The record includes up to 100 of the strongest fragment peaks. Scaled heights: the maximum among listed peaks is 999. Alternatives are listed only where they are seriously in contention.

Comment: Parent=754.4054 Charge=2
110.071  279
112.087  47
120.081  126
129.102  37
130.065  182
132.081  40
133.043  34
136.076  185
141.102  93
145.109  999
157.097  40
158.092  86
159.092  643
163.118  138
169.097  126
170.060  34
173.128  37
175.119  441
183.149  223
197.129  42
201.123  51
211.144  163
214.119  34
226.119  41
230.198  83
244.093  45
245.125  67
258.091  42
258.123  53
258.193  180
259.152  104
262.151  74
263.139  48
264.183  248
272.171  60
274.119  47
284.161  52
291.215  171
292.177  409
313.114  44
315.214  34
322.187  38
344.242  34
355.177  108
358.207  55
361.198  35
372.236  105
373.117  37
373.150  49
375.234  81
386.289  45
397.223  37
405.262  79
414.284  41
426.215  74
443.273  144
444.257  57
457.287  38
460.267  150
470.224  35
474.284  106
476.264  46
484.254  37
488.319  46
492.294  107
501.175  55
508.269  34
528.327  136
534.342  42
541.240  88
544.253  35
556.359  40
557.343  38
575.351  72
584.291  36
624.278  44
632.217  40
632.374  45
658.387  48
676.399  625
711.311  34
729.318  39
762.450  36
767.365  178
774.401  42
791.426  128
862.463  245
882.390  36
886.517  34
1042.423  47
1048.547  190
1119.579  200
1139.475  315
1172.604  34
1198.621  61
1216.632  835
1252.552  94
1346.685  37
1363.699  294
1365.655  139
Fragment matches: 112.087 is imm(R-NH3) | 120.081 is imm(F) | 141.102 is int PA-CO | 145.109 is cleaved tag | 158.092 is y1-NH3 | 159.092 is imm(W) | 169.097 is int PA | 173.128 is int SI-CO | 175.119 is y1 | 201.123 is int SI | 245.125 is y2-NH3 | 258.123 is int AW | 262.151 is y2 | 264.183 is a1 | 292.177 is b1 | 355.177 is int PAW | 358.207 is y3-NH3 | 373.150 is int WAD | 375.234 is y3 | 426.215 is int PAWA | 460.267 is b3 | 488.319 is y4 | 541.240 is int PAWAD | 557.343 is y5-H2O | 575.351 is y5 | 658.387 is y6-H2O | 676.399 is y6 | 774.401 is y7-NH3 | 791.426 is y7 | 862.463 is y8 | 1048.547 is y9 | 1119.579 is y10 | 1198.621 is y11-H2O | 1216.632 is y11
Proposed sequence: [iTRAQ4plex]-FPAWADTSILSR
Match confidence: very strong, 99%
Alternatives: -
Elemental formula: C67[13C]3H106N17[15N]O19
Theoretical neutral mass: 1506.7953 Da
Explained intensity: 56%
Cleavages seen: 11 of 11
Protein's organism: Mus musculus
Cleavage: one end was not made by the enzyme
Order not fixed by the main ion series: none

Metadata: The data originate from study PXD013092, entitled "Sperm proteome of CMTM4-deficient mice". Organism: Mus musculus. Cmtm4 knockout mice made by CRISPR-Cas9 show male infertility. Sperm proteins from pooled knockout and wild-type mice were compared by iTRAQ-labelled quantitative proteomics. enzyme=trypsin. Mass spectrometer used: Q Exactive.